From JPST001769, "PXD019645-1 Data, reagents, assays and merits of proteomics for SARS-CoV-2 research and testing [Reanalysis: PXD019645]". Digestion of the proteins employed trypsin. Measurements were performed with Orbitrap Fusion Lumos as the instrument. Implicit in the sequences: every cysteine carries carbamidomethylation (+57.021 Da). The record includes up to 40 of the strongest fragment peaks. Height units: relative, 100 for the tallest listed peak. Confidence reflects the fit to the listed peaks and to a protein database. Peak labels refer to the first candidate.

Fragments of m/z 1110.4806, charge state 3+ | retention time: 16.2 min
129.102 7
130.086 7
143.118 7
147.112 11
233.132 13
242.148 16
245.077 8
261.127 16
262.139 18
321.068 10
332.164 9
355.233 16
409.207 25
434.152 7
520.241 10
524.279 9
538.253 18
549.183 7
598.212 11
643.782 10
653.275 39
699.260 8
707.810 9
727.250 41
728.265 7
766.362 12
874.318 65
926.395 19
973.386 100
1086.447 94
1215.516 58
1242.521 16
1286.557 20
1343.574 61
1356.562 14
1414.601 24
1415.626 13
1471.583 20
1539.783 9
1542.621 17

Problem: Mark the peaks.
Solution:
129.102  y1-H2O
130.086  y1-NH3
147.112  y1
233.132  int. LM(ox)-CO
242.148  int. GAL
245.077  b2
261.127  int. LM(ox)
262.139  y2
321.068  int. CC
332.164  int. ALM(ox)
409.207  y3
434.152  int. CCI
520.241  y4-H2O
538.253  y4
549.183  int. CCID
598.212  b5
643.782  b11++
653.275  y5
699.260  a6
707.810  b13++
727.250  b6
766.362  y6
874.318  b7
926.395  y7
973.386  b8
1215.516  b10
1242.521  y10
1286.557  b11
1343.574  b12
1356.562  y11
1414.601  b13
1471.583  y12
1542.621  y13

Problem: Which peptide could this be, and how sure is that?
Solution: DEESHEFVIEAGALM(ox)LADNGVCCIDEFDK - 99%

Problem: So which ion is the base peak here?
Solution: The signal at m/z 973.386 is annotated b8: the first 8 residues (DEESHEFV), charge 1+.

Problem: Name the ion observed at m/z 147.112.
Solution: The m/z 147.112 peak is y1, meaning the last residue (K), charge 1+.